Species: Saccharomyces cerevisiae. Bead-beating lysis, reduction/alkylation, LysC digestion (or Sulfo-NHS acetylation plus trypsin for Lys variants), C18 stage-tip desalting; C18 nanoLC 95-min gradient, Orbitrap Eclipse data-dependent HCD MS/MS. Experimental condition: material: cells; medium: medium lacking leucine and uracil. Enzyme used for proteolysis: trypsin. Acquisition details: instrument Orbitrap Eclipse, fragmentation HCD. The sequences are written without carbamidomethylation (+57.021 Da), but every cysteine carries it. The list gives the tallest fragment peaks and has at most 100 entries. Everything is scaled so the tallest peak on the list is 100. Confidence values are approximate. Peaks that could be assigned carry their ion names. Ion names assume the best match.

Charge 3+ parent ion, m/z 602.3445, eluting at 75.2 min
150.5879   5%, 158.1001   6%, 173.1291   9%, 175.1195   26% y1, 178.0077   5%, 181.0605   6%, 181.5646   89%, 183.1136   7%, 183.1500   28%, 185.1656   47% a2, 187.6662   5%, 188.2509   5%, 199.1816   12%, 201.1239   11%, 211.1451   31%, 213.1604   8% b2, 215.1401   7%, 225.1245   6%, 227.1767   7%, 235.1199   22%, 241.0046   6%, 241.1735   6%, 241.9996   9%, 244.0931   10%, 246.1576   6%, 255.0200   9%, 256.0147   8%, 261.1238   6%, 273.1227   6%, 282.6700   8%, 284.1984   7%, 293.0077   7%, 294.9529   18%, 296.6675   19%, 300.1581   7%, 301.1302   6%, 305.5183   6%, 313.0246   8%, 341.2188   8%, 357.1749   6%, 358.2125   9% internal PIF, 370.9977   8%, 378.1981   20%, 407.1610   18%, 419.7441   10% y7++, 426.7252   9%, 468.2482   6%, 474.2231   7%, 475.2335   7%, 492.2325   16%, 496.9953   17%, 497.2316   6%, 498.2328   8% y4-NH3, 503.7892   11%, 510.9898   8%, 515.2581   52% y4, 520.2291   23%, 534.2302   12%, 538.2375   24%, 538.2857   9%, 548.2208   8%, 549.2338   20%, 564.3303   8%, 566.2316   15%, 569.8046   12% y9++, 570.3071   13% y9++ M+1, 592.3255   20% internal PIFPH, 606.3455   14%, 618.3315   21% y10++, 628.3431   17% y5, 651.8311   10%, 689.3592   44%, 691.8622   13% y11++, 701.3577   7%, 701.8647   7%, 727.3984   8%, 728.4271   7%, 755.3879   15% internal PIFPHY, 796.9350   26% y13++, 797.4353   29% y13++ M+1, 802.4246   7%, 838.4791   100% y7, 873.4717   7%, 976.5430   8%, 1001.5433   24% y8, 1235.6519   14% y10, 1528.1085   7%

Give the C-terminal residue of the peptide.
R, arginine.

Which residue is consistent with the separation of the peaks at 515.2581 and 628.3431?
The spacing comes out at 113.0850. That corresponds to leucine or isoleucine (L/I), residue mass 113.0841.

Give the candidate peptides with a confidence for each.
VIPIFPHYPLIPNER
Reliability: high, 99%

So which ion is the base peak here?
m/z 838.4791 represents y7, namely the last 7 residues (PLIPNER), charge 1+.

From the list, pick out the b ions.
b2.

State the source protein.
tRNA A64-2'-O-ribosylphosphate transferase (RIT1, P23796), residues 60 to 74.